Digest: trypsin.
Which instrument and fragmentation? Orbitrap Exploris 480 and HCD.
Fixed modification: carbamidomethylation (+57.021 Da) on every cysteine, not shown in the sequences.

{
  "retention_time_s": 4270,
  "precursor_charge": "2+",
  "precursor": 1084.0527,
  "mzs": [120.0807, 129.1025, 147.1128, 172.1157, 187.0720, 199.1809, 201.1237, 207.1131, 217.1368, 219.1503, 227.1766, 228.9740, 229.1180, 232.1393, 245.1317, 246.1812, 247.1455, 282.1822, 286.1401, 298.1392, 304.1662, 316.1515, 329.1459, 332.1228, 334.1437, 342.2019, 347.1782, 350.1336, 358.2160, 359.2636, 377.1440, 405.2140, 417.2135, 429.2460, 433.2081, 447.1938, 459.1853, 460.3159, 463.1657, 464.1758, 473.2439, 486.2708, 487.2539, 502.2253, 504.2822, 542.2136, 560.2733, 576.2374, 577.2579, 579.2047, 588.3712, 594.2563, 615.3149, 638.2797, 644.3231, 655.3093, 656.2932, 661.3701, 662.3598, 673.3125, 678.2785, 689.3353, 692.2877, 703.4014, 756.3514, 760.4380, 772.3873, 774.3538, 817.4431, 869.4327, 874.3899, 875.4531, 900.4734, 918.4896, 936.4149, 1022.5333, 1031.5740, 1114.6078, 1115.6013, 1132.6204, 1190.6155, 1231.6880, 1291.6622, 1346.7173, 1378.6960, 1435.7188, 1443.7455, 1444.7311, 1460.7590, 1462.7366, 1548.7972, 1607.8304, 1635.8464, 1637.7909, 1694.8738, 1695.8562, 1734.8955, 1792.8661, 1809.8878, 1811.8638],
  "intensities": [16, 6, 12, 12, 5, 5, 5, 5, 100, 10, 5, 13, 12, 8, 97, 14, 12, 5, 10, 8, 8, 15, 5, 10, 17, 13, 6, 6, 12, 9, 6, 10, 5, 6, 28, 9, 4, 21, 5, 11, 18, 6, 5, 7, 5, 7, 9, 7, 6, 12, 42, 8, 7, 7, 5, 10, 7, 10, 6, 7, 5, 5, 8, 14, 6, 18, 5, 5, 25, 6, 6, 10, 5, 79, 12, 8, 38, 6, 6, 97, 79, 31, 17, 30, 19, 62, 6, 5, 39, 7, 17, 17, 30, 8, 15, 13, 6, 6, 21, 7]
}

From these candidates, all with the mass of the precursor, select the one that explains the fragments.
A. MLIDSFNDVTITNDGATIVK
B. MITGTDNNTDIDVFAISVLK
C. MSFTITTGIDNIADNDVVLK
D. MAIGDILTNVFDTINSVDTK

MLIDSFNDVTITNDGATIVK, labeled A.

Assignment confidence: firm
Peak annotations: 147.1128: y1; 246.1812: y2; 359.2636: y3; 460.3159: y4; 588.3712: y6; 703.4014: y7; 817.4431: y8; 918.4896: y9; 1031.5740: y10; 1132.6204: y11; 1231.6880: y12; 1346.7173: y13; 1460.7590: y14; 1607.8304: y15; 1694.8738: y16; 1809.8878: y17; 245.1317: b2; 358.2160: b3; 473.2439: b4; 560.2733: b5; 936.4149: b8; 129.1025: y1-H2O; 900.4734: y9-H2O; 1114.6078: y11-H2O; 1115.6013: y11-NH3; 1443.7455: y14-NH3; 1792.8661: y17-NH3; 689.3353: b6-H2O; 217.1368: a2; 199.1809: int LI-CO; 201.1237: int VT; 227.1766: int LI; 229.1180: int ID; 298.1392: int IDS-H2O; 316.1515: int IDS; 329.1459: int NDV; 332.1228: int DSF-H2O; 342.2019: int LID; 350.1336: int DSF; 377.1440: int FND; 464.1758: int DSFN; 120.0807: F immonium